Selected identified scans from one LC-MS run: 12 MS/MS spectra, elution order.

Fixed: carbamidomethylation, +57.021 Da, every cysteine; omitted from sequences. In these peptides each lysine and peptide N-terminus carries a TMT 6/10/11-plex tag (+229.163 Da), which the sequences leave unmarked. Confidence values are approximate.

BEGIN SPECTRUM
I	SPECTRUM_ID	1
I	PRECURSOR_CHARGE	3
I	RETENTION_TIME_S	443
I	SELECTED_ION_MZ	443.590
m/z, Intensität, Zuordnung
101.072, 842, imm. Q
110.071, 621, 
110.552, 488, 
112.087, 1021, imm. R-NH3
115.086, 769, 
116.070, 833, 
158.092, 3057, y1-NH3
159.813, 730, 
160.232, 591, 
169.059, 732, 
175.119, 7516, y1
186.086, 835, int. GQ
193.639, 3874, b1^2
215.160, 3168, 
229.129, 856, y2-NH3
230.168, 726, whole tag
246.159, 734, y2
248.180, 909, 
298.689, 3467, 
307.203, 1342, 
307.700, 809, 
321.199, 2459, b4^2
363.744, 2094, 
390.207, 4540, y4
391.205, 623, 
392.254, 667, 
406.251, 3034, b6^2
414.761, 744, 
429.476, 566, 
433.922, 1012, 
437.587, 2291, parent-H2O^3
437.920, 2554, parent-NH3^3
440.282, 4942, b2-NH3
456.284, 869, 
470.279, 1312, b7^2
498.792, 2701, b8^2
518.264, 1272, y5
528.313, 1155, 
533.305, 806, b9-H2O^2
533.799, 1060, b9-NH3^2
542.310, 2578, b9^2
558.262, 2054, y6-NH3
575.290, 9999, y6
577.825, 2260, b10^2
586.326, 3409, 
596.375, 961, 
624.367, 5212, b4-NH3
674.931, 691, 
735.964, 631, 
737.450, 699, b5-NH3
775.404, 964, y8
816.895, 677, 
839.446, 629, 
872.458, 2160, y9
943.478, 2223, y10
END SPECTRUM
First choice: RAPSIGQGSAR (99%)
Cleavages seen: 10 of 10
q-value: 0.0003

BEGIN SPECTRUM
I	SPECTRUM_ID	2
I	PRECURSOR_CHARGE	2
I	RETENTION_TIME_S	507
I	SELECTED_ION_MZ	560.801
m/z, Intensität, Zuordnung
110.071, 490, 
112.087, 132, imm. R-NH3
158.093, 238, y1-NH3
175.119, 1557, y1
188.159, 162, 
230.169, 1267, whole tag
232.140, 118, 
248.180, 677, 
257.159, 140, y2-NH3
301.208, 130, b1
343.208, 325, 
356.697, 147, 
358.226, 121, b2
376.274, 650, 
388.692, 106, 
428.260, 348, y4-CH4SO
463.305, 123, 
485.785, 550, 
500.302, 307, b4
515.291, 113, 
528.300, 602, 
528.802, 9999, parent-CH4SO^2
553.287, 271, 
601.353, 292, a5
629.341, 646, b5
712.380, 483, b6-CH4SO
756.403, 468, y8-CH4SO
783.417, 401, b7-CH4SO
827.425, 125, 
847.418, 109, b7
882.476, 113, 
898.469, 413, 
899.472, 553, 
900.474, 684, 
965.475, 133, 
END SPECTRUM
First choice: AGAAEM[Oxidation]AVR (90%)
Cleavages seen: 6 of 8
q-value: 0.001

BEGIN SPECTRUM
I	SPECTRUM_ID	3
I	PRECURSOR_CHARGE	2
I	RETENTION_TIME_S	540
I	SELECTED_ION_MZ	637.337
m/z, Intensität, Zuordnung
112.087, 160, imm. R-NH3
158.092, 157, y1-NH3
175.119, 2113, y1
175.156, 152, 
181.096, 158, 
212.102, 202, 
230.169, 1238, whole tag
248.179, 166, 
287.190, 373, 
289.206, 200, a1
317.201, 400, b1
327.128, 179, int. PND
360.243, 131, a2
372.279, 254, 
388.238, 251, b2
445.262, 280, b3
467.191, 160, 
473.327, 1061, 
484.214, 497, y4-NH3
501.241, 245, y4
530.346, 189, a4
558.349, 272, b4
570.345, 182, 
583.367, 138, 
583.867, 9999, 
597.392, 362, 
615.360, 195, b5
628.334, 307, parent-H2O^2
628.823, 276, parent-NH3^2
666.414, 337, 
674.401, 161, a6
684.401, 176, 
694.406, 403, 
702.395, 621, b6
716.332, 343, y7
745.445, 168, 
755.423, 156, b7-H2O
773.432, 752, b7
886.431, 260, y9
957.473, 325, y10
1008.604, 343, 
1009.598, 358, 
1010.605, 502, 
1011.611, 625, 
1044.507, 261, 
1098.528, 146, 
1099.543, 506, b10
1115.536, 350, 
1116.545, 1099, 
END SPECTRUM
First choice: SAGLGSAPNDR (99%)
Cleavages seen: 8 of 10
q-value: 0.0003

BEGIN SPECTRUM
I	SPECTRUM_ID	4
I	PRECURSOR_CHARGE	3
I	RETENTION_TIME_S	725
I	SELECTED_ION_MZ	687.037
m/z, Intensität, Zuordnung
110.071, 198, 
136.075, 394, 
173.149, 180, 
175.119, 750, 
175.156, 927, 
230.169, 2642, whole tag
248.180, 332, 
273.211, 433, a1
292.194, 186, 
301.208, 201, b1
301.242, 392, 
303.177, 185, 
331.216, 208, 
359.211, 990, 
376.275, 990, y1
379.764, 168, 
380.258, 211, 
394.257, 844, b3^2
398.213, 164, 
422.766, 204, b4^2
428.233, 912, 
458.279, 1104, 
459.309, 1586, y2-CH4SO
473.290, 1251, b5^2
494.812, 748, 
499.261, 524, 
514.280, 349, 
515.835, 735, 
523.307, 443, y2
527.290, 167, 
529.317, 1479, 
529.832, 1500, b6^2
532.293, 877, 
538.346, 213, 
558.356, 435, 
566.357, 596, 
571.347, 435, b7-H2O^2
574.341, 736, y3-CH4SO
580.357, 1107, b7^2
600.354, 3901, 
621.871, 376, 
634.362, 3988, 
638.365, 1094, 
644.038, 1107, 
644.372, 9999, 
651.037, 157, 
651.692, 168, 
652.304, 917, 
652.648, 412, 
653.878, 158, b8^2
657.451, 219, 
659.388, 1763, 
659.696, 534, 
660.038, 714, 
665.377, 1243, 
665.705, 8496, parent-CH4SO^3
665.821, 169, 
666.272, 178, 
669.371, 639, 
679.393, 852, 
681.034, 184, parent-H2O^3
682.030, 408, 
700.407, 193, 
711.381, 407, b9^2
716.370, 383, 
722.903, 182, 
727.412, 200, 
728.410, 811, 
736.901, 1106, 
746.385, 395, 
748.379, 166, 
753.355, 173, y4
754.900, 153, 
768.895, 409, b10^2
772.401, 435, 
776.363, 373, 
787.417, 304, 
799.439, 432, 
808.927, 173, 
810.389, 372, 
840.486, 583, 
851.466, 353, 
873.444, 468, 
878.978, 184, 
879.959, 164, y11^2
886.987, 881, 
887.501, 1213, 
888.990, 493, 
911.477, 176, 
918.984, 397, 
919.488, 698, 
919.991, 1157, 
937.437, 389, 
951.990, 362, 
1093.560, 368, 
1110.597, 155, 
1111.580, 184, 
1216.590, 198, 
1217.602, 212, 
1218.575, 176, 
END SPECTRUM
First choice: AKEGTLTM[Oxidation]DDM[Oxidation]K (90%)
Cleavages seen: 10 of 11
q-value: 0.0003

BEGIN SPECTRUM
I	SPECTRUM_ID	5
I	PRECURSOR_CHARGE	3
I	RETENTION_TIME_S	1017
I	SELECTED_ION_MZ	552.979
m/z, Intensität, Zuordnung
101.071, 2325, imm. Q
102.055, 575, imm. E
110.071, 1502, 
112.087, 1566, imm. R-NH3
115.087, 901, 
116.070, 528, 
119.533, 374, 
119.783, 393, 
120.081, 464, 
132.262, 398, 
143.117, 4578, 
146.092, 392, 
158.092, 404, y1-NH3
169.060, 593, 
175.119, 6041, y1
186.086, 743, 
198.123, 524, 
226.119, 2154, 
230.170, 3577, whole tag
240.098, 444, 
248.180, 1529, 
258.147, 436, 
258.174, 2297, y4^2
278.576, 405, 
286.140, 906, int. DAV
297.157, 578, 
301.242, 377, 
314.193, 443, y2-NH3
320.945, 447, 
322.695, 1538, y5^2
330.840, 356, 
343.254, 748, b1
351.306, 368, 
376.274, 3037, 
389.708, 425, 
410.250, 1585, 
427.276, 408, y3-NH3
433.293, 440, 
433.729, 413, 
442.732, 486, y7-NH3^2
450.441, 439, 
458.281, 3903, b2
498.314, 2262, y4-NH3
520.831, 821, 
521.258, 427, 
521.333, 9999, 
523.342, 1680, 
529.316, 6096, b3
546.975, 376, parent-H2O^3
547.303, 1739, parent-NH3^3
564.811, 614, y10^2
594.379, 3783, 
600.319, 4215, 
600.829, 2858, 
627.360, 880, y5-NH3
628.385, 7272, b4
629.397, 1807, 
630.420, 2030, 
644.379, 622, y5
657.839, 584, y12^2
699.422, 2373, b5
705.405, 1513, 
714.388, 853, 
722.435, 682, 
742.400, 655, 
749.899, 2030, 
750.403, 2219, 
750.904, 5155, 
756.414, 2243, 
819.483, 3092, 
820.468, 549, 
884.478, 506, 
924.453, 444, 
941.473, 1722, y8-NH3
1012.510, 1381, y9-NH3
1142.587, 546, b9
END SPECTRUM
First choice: LDAVAGQEEALRR (99%)
Cleavages seen: 8 of 12
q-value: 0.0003

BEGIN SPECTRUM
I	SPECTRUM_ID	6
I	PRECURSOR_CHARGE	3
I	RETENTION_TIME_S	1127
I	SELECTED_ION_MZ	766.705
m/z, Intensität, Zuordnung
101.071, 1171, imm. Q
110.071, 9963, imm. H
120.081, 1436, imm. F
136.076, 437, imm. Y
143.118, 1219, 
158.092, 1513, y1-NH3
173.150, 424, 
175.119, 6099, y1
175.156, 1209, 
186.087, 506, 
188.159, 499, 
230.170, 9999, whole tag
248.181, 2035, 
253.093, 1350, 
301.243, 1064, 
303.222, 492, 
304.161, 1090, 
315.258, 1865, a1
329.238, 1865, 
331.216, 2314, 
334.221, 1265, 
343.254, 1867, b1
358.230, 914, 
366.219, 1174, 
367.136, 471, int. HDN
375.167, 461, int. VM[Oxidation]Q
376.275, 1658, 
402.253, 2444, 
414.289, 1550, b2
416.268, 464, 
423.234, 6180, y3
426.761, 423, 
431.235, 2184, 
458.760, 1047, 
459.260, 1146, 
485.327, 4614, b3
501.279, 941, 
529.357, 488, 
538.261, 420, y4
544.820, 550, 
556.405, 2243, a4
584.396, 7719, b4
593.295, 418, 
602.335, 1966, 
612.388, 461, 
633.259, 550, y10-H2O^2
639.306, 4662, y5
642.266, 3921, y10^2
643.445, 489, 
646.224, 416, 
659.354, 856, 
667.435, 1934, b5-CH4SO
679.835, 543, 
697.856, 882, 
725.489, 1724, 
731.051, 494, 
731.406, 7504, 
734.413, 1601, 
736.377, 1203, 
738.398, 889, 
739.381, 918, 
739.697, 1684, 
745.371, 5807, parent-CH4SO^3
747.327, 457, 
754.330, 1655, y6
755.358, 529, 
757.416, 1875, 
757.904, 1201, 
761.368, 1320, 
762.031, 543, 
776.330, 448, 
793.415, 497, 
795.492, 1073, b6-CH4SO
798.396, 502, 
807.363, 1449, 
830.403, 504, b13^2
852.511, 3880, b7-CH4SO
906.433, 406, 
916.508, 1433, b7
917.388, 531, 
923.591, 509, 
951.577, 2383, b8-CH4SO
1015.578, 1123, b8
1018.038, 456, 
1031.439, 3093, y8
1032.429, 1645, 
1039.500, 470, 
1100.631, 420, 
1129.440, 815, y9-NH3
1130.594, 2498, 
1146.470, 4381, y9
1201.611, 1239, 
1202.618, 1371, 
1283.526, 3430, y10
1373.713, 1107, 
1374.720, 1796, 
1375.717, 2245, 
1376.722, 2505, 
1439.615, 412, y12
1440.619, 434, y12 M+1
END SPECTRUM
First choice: IAAVM[Oxidation]QGVHDNYDTDTFR (99%)
Cleavages seen: 14 of 17
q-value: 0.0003

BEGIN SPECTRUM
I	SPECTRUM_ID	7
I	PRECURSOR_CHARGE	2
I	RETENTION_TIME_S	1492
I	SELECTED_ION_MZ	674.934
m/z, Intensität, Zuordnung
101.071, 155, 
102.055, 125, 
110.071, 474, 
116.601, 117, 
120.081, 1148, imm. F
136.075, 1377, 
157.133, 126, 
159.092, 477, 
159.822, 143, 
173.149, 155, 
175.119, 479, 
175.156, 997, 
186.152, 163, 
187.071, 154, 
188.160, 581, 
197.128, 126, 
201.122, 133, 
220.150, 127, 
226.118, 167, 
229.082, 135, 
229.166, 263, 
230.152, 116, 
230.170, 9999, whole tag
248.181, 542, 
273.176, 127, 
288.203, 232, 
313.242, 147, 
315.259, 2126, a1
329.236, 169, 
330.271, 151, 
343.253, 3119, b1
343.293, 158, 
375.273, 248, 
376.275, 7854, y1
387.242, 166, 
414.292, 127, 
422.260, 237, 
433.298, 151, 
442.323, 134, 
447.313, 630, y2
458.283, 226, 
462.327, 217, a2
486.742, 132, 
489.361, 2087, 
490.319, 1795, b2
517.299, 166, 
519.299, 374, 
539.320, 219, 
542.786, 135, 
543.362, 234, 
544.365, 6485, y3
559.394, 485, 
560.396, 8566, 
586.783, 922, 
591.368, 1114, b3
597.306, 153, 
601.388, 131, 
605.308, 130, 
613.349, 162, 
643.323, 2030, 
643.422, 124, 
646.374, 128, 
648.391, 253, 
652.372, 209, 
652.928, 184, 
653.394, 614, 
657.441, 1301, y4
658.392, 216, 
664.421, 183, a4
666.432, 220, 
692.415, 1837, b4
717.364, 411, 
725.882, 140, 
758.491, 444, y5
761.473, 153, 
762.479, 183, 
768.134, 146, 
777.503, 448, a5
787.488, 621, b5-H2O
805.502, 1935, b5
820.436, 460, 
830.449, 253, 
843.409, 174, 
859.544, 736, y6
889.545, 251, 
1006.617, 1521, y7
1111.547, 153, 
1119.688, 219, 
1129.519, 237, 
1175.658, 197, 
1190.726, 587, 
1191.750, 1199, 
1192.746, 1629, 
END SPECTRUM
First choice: IFTTLPAK (99%)
Cleavages seen: 7 of 7
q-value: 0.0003

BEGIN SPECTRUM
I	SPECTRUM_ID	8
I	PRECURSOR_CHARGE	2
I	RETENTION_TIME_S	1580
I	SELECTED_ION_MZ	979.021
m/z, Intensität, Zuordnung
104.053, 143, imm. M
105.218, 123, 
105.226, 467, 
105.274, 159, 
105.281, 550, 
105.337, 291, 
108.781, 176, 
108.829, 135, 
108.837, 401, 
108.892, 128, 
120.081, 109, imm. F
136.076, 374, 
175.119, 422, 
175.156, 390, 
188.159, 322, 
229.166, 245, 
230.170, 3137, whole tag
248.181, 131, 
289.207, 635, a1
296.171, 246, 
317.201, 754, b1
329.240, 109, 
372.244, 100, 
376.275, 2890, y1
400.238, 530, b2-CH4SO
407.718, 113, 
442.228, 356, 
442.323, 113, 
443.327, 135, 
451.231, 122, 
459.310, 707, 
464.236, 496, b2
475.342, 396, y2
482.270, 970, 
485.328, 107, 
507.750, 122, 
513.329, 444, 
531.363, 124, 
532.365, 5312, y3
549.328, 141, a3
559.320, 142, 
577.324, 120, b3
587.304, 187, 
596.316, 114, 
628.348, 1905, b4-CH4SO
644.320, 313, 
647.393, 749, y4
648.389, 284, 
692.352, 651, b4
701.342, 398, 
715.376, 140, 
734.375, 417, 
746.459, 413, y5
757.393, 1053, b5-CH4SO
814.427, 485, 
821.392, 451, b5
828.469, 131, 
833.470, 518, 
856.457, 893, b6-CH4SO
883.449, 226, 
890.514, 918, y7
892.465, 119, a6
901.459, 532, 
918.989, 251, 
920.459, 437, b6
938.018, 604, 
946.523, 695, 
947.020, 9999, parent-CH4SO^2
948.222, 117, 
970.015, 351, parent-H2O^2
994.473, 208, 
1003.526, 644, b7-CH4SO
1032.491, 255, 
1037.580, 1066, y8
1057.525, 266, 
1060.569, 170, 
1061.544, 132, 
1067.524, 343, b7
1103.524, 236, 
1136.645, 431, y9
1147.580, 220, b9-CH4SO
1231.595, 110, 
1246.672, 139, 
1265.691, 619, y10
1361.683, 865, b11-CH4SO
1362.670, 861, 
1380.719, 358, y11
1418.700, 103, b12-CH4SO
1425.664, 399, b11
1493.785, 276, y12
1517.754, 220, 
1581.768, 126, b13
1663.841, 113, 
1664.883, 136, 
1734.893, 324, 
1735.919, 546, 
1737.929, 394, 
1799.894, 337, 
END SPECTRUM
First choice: SM[Oxidation]IDEVFGSVDGVK (99%)
Cleavages seen: 12 of 13
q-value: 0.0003
Protein match: Superoxide dismutase (D0Y83_15490, A0A3T1CLM9)

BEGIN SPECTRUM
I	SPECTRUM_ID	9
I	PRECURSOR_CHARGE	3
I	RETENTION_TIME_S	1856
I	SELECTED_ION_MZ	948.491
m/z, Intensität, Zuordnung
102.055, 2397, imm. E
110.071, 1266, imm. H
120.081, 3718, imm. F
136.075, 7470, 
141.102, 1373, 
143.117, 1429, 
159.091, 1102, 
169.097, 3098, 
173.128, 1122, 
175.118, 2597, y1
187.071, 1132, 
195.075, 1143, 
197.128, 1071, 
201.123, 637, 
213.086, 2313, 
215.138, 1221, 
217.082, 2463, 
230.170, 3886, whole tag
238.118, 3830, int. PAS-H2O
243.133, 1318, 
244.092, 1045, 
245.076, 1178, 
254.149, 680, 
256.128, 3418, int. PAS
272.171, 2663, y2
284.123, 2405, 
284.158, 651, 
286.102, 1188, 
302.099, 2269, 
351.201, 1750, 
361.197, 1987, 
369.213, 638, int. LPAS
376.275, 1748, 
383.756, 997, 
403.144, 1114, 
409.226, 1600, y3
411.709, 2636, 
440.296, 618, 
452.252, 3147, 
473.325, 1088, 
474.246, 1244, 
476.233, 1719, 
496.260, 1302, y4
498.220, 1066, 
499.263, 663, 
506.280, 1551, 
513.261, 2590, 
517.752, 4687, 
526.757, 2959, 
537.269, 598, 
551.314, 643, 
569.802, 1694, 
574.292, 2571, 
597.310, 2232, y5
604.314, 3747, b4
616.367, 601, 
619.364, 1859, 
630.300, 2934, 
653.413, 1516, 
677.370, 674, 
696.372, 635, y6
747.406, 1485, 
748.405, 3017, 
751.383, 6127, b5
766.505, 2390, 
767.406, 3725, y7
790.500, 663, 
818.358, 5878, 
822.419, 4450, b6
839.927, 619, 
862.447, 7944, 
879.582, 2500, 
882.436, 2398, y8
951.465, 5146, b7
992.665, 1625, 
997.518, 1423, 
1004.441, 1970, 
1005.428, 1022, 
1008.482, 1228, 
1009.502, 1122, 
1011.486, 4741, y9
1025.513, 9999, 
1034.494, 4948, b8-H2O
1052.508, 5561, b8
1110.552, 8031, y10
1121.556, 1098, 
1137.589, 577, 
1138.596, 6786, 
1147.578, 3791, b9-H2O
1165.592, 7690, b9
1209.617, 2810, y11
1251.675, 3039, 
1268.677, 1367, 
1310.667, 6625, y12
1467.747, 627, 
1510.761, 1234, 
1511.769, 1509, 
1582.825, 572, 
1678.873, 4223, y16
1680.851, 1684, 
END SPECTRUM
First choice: ASSEFAETLPASITVVEDAVTSHPR (99%)
Cleavages seen: 18 of 24
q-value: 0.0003
Protein match: YdcF family protein (D0Y83_05060, A0A222EYZ0)

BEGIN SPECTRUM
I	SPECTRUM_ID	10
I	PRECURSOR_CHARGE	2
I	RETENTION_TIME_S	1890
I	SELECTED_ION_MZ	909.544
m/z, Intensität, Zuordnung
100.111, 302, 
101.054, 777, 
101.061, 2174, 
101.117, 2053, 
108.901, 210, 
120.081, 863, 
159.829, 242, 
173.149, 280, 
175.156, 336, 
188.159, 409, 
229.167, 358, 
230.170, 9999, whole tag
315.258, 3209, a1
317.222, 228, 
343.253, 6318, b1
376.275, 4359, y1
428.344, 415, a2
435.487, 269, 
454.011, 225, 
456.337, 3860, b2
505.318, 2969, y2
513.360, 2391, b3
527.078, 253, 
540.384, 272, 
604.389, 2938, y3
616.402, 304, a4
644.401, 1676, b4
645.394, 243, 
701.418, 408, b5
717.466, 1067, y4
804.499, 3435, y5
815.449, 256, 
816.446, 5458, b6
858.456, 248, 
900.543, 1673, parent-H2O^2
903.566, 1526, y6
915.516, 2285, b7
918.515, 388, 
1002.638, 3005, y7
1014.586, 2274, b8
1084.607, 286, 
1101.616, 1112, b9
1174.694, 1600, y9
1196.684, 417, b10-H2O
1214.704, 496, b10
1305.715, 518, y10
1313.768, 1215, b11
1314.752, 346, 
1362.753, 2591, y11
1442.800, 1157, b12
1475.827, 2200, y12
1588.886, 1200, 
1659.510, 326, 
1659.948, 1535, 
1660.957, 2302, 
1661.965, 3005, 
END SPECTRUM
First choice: ILGMGDVVSLVEK (99%)
Cleavages seen: 12 of 12
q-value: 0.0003
Protein match: Signal recognition particle protein (ffh, A0A3T1CJH3)

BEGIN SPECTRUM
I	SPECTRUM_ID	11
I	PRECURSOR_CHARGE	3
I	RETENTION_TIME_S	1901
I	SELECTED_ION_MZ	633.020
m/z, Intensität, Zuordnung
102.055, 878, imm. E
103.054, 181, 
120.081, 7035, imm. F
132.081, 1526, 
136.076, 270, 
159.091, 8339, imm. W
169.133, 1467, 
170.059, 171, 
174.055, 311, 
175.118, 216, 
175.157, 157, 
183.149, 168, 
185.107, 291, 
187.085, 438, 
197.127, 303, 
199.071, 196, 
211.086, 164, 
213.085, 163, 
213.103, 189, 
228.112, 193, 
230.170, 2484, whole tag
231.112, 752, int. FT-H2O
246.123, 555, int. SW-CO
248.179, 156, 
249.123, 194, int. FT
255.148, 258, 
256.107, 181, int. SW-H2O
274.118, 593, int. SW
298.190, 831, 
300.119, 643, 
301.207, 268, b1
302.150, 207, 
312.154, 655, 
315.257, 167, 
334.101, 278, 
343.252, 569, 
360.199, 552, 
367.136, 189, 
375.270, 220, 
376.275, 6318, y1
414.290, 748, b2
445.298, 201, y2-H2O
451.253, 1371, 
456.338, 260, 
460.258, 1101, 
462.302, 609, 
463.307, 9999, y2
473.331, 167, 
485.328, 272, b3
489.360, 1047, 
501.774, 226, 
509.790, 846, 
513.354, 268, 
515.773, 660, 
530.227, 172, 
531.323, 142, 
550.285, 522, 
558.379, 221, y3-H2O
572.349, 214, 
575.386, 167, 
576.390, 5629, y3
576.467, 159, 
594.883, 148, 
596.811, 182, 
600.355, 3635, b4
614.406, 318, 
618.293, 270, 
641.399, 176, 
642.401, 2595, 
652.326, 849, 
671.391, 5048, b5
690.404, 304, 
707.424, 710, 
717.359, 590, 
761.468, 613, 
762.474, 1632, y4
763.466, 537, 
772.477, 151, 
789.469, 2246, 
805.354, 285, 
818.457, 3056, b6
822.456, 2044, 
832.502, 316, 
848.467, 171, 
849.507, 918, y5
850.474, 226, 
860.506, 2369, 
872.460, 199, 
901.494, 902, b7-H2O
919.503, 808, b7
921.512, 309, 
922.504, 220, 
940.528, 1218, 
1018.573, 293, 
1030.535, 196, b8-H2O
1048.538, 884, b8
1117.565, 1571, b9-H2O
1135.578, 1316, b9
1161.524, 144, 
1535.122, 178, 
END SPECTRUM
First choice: ALADAFTESWLSK (99%)
Cleavages seen: 12 of 12
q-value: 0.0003
Protein match: FMN dependent NADH:quinone oxidoreductase (azoR, A0A5P6NFE8)

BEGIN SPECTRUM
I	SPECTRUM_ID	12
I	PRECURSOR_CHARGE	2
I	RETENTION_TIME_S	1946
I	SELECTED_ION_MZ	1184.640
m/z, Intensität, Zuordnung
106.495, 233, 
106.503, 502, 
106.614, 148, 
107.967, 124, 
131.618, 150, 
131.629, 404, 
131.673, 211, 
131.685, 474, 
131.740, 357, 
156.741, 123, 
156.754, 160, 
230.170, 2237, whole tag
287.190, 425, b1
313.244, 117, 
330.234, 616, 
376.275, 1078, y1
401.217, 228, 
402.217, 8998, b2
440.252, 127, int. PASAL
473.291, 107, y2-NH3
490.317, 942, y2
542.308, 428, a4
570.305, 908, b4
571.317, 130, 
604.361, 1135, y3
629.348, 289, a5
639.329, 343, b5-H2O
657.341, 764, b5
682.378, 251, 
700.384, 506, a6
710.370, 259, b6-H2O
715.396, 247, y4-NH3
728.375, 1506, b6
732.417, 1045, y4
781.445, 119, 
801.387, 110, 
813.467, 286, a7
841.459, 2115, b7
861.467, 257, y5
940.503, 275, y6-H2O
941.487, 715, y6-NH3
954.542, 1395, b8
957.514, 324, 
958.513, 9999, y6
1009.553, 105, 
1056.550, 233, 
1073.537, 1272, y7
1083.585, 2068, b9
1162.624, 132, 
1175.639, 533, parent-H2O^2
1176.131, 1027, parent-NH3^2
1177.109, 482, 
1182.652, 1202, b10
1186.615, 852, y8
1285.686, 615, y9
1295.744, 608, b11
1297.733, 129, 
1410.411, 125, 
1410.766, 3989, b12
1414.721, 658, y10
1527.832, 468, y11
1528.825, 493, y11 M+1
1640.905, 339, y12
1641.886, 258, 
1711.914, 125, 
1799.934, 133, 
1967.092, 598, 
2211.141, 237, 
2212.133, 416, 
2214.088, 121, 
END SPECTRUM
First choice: GDPASALLEVLDPEQNNK (99%)
Cleavages seen: 16 of 17
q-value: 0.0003
Protein match: Lon protease (lon, A0A5P6NBC9)

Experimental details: Species sampled: Qipengyuania flava. Experimental condition: strain: 21-3; genome: CP032228; material: cells; genotype: wild type; medium: 2216E marine broth in artificial seawater. Peptides were produced with trypsin as the protease. Fragment spectra were generated by HCD and measured on Q Exactive Plus.